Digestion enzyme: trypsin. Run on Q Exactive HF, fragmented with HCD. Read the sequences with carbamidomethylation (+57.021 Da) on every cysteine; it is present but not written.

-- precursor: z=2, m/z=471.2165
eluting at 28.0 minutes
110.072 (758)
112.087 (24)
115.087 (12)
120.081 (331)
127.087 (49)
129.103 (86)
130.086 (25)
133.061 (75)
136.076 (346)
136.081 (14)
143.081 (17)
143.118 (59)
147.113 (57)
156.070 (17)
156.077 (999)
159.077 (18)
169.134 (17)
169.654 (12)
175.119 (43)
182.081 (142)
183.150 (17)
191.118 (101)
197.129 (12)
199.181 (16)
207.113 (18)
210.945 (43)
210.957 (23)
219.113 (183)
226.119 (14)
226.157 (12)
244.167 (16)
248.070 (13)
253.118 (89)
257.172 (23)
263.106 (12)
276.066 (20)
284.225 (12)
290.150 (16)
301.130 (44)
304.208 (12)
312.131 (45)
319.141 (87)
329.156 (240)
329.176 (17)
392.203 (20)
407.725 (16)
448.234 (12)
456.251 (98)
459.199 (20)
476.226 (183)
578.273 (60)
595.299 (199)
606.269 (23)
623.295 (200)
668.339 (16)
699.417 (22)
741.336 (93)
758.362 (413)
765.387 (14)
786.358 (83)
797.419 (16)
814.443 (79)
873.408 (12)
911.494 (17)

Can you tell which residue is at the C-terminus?
Histidine, written H.

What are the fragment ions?
156.08,y1
319.14,y2
329.16,b3
476.23,b4
623.30,b5
786.36,b6
301.13,y2-18
312.13,b3-17
459.20,b4-17
606.27,b5-17
448.23,a4
595.30,a5
758.36,a6
110.07,immonium H
112.09,immonium R-17
120.08,immonium F
136.08,immonium Y

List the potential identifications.
RGDFFYH
Confidence in the match: highly likely, 90%

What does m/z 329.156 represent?
The ion at m/z 329.156 is b3, corresponding to the first 3 residues (RGD), charge 1+.

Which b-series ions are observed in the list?
b3, b4, b5 and b6.

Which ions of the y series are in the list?
y1 and y2.